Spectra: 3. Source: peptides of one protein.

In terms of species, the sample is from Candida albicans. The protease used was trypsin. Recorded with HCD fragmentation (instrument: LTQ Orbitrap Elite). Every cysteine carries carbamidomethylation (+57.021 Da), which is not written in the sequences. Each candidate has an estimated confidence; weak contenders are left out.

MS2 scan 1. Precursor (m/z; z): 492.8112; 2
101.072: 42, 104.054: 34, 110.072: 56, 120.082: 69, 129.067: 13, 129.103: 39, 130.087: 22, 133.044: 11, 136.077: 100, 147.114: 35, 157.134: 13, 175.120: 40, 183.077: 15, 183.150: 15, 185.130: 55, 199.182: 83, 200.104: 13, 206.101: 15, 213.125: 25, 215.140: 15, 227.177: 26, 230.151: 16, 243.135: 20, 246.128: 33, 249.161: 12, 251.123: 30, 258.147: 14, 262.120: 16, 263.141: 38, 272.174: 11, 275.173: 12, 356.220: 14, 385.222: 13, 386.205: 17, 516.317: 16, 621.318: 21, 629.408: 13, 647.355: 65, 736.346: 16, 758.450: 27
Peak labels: [(199.182, "a2+"), (101.072, "Imm-Q"), (129.103, "y1-H2O+"), (147.114, "y1+"), (758.450, "y6+"), (227.177, "b2+"), (130.087, "y1-NH3+"), (386.205, "y3-NH3+"), (516.317, "y4+"), (258.147, "y2-NH3+"), (356.220, "b3+"), (629.408, "y5+"), (385.222, "y3-H2O+"), (275.173, "y2+")]
Call: LLELLQQK
Reliability: confident

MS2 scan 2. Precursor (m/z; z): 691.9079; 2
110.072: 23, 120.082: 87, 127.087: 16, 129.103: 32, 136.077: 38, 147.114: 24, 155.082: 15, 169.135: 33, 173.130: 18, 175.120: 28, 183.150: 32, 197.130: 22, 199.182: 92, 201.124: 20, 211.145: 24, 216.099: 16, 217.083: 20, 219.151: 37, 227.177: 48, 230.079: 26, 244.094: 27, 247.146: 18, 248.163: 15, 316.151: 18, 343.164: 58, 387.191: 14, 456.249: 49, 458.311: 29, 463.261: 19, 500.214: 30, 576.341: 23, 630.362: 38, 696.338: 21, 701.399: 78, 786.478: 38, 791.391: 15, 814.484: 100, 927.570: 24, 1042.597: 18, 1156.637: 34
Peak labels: [(814.484, "y8+"), (199.182, "a2+"), (701.399, "y7+"), (343.164, "internal LND"), (456.249, "b4+"), (227.177, "b2+"), (630.362, "y6+"), (1156.637, "y11+"), (458.311, "y4+"), (175.120, "y1+"), (244.094, "internal AGD"), (230.079, "internal ND"), (927.570, "y9+"), (1042.597, "y10+")]
Call: LLNDIIAGDIIGR
Reliability: confident

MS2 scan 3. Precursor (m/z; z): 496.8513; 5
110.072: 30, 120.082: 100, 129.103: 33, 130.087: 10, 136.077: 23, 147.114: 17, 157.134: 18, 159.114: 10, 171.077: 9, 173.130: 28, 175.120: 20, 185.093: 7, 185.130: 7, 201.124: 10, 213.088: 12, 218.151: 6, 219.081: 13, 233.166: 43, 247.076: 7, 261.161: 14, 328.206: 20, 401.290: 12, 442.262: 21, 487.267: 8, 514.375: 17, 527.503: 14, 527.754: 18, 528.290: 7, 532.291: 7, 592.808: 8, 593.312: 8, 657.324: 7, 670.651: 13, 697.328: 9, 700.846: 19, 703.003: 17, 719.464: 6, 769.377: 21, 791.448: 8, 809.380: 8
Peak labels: [(120.082, "Imm-F"), (233.166, "a2+"), (110.072, "Imm-H"), (769.377, "y13++"), (442.262, "y7++"), (328.206, "y5++"), (175.120, "y1+"), (700.846, "y12++"), (703.003, "y18+++"), (261.161, "b2+"), (670.651, "y17+++"), (213.088, "internal PD"), (593.312, "y10++ isotope"), (592.808, "y10++"), (185.093, "internal PD-CO"), (528.290, "y9++"), (657.324, "y11++")]
Call: LFLPDDNKHSEEGDLDINRPR
Reliability: confident

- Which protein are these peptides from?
  AAA protein C-terminal winged helix domain-containing protein (CAALFM_C400710WA, A0A1D8PL57).

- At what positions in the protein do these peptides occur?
  LLNDIIAGDIIGR (154-166), LLELLQQK (282-289), LFLPDDNKHSEEGDLDINRPR (622-642).

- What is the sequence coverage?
  The sequence coverage is 42 of 645 residues, equal to 7%.